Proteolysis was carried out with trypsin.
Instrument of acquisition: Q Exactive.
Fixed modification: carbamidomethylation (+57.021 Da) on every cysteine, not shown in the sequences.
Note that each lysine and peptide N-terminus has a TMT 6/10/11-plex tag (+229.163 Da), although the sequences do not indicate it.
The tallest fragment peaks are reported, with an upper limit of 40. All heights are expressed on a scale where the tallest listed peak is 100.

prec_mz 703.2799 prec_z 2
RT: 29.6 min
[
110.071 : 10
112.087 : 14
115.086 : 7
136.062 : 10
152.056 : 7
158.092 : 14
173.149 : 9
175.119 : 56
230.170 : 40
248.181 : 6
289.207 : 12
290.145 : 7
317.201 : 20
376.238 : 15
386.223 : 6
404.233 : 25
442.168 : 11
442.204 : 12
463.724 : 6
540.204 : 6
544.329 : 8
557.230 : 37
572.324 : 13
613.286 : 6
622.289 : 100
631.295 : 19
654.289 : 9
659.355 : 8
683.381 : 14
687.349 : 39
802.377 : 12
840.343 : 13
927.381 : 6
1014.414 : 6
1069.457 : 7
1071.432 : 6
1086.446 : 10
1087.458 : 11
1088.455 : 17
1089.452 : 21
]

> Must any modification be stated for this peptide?
Yes, namely phosphorylation on S7 and oxidation on M8.

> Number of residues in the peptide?
The peptide has 10 residues.

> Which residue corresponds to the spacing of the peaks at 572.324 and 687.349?
Difference 115.025, in line with aspartate (D) (residue mass 115.027).

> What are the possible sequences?
SSPADDS[Phospho]M[Oxidation]DR
Match probability: 0.99
Close rivals: n/a

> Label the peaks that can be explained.
immonium R-NH3 (112.087) | y1-NH3 (158.092) | y1 (175.119) | cleaved tag (230.170) | a1 (289.207) | y2 (290.145) | b1 (317.201) | a2 (376.238) | b2-H2O (386.223) | b2 (404.233) | a4 (544.329) | b4 (572.324) | prec-H3PO4++ (654.289) | a5 (659.355) | b5 (687.349) | b6 (802.377)

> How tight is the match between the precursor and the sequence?
Theoretical m/z = 703.2788, thus error = +1.5 ppm.

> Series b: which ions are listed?
b1, b2, b4, b5 and b6.